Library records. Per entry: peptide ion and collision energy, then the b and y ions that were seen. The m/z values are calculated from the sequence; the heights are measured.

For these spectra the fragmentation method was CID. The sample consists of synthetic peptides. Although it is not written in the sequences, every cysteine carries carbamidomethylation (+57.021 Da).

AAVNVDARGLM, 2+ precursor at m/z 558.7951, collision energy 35
1) 974.51, 8 = y9
2) 967.53, 53 = b10
3) 875.44, 52 = y8
4) 854.45, 22 = b9
5) 797.43, 20 = b8
6) 761.40, 28 = y7
7) 662.33, 100 = y6
8) 641.33, 6 = b7
9) 570.29, 5 = b6
10) 547.30, 14 = y5
11) 523.28, 17 = y10++
12) 487.76, 66 = y9++
13) 484.27, 90 = b10++
14) 476.26, 18 = y4
15) 455.26, 30 = b5
16) 438.22, 24 = y8++
17) 427.73, 19 = b9++
18) 399.22, 6 = b8++
19) 381.20, 1 = y7++
20) 356.19, 14 = b4
21) 331.67, 4 = y6++
22) 320.16, 5 = y3
23) 263.14, 3 = y2
24) 242.15, 9 = b3

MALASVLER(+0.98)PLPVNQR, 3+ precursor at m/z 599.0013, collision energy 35
1) 1182.66, 4 = b11
2) 1069.57, 4 = b10
3) 980.56, 1 = y8
4) 972.52, 16 = b9
5) 832.48, 10 = y15++
6) 823.48, 47 = y7
7) 815.43, 16 = b8
8) 810.94, 3 = b15++
9) 796.96, 30 = y14++
10) 746.91, 12 = b14++
11) 740.42, 12 = y13++
12) 726.43, 5 = y6
13) 704.90, 6 = y12++
14) 689.89, 4 = b13++
15) 686.39, 15 = b7
16) 661.38, 4 = y11++
17) 640.36, 6 = b12++
18) 613.34, 100 = y5
19) 611.85, 12 = y10++
20) 591.83, 28 = b11++
21) 573.31, 31 = b6
22) 555.31, 43 = y9++
23) 535.29, 15 = b10++
24) 516.29, 4 = y4
25) 490.79, 23 = y8++
26) 486.76, 17 = b9++
27) 474.24, 2 = b5
28) 417.22, 8 = y3
29) 412.24, 75 = y7++
30) 387.21, 5 = b4
31) 363.72, 1 = y6++
32) 316.17, 4 = b3
33) 307.17, 28 = y5++
34) 303.18, 2 = y2
35) 209.11, 2 = y3++
36) 203.08, 1 = b2
37) 175.12, 2 = y1

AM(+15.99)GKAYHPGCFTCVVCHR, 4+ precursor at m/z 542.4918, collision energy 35
1) 928.39, 1 = b16++
2) 882.38, 2 = y14++
3) 848.38, 3 = b15++
4) 830.38, 4 = y6
5) 798.84, 19 = b14++
6) 775.36, 19 = b7
7) 765.33, 2 = y12++
8) 749.31, 22 = b13++
9) 699.31, 3 = y17+++
10) 696.80, 33 = y11++
11) 670.35, 12 = y5
12) 669.29, 10 = b12++
13) 650.30, 22 = y16+++
14) 648.28, 7 = y10++
15) 638.30, 2 = b6
16) 631.29, 3 = y15+++
17) 619.77, 7 = y9++
18) 618.77, 7 = b11++
19) 588.59, 2 = y14+++
20) 571.28, 33 = y4
21) 565.92, 1 = b15+++
22) 545.23, 1 = b10++
23) 510.56, 5 = y12+++
24) 499.87, 4 = b13+++
25) 472.21, 32 = y3
26) 465.22, 100 = b9++
27) 446.53, 5 = b12+++
28) 436.71, 1 = b8++
29) 415.69, 3 = y6++
30) 413.51, 2 = y9+++
31) 404.20, 1 = b4
32) 388.18, 6 = b7++
33) 335.68, 3 = y5++
34) 312.18, 4 = y2
35) 286.14, 6 = y4++
36) 236.61, 2 = y3++
37) 219.08, 2 = b2
38) 202.60, 2 = b4++
39) 175.12, 2 = y1

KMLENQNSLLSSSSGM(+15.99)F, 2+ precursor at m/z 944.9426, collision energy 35
1) 1629.74, 6 = y15
2) 1576.76, 7 = b15
3) 1519.74, 15 = b14
4) 1516.66, 4 = y14
5) 1432.71, 19 = b13
6) 1387.62, 11 = y13
7) 1345.68, 41 = b12
8) 1273.57, 6 = y12
9) 1258.65, 43 = b11
10) 1171.61, 100 = b10
11) 1145.51, 9 = y11
12) 1058.53, 56 = b9
13) 1031.47, 11 = y10
14) 862.40, 80 = b16++
15) 858.41, 20 = b7
16) 831.36, 63 = y8
17) 788.89, 19 = b15++
18) 760.37, 4 = b14++
19) 744.37, 17 = b6
20) 718.27, 67 = y7
21) 716.86, 9 = b13++
22) 673.34, 4 = b12++
23) 631.24, 22 = y6
24) 629.83, 6 = b11++
25) 616.31, 4 = b5
26) 544.21, 19 = y5
27) 502.27, 9 = b4
28) 473.23, 4 = b8++
29) 457.18, 11 = y4
30) 373.23, 2 = b3
31) 370.14, 7 = y3
32) 313.12, 7 = y2

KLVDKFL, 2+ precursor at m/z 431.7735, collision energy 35
1) 734.44, 100 = y6
2) 731.45, 14 = b6
3) 621.36, 95 = y5
4) 584.38, 48 = b5
5) 522.29, 24 = y4
6) 456.28, 38 = b4
7) 407.27, 26 = y3
8) 367.73, 7 = y6++
9) 366.23, 55 = b6++
10) 341.25, 12 = b3
11) 279.17, 43 = y2
12) 261.65, 5 = y4++
13) 242.19, 12 = b2
14) 132.10, 7 = y1

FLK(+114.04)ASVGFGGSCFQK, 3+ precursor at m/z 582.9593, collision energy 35
1) 1021.55, 3 = b9
2) 987.44, 7 = y9
3) 964.53, 13 = b8
4) 930.41, 9 = y8
5) 817.46, 31 = b7
6) 800.40, 36 = y14++
7) 783.35, 100 = y7
8) 760.44, 33 = b6
9) 743.86, 88 = y13++
10) 736.85, 10 = b13++
11) 726.32, 53 = y6
12) 669.30, 19 = y5
13) 663.32, 6 = b12++
14) 661.37, 9 = b5
15) 622.79, 16 = y12++
16) 574.33, 28 = b4
17) 543.76, 10 = y10++
18) 539.79, 15 = b10++
19) 511.28, 37 = b9++
20) 503.30, 18 = b3
21) 494.22, 41 = y9++
22) 482.77, 44 = b8++
23) 465.71, 40 = y8++
24) 422.24, 10 = y3
25) 409.23, 8 = b7++
26) 392.18, 19 = y7++
27) 380.72, 2 = b6++
28) 363.67, 7 = y6++
29) 335.15, 5 = y5++
30) 331.19, 2 = b5++
31) 291.64, 2 = y4++
32) 287.67, 1 = b4++
33) 275.17, 3 = y2
34) 261.16, 14 = b2

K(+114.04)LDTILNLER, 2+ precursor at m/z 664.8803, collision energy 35
1) 1154.64, 6 = b9
2) 1086.62, 8 = y9
3) 1025.60, 8 = b8
4) 973.53, 100 = y8
5) 912.51, 7 = b7
6) 858.50, 35 = y7
7) 798.47, 21 = b6
8) 757.46, 19 = y6
9) 685.39, 28 = b5
10) 644.37, 64 = y5
11) 572.30, 12 = b4
12) 543.81, 2 = y9++
13) 531.29, 35 = y4
14) 471.26, 21 = b3
15) 456.76, 1 = b7++
16) 417.25, 16 = y3
17) 356.23, 25 = b2
18) 343.20, 1 = b5++
19) 304.16, 10 = y2

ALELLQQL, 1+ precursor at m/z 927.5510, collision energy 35
1) 796.46, 100 = b7
2) 743.43, 6 = y6
3) 668.40, 53 = b6
4) 614.39, 9 = y5
5) 540.34, 41 = b5
6) 501.30, 5 = y4
7) 427.26, 11 = b4
8) 388.22, 12 = y3
9) 314.17, 6 = b3

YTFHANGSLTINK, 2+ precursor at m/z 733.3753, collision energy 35
1) 1319.64, 19 = b12
2) 1302.68, 3 = y12
3) 1205.59, 31 = b11
4) 1201.63, 12 = y11
5) 1092.51, 18 = b10
6) 1054.56, 36 = y10
7) 991.46, 15 = b9
8) 917.51, 100 = y9
9) 878.38, 9 = b8
10) 846.47, 71 = y8
11) 791.35, 6 = b7
12) 675.40, 13 = y6
13) 660.32, 3 = b12++
14) 651.84, 24 = y12++
15) 620.28, 36 = b5
16) 603.30, 7 = b11++
17) 601.32, 78 = y11++
18) 588.37, 10 = y5
19) 549.25, 29 = b4
20) 546.76, 4 = b10++
21) 527.79, 55 = y10++
22) 496.24, 1 = b9++
23) 475.29, 18 = y4
24) 459.26, 2 = y9++
25) 439.69, 2 = b8++
26) 396.18, 2 = b7++
27) 374.24, 10 = y3
28) 366.72, 1 = y7++
29) 265.12, 1 = b2
30) 261.16, 16 = y2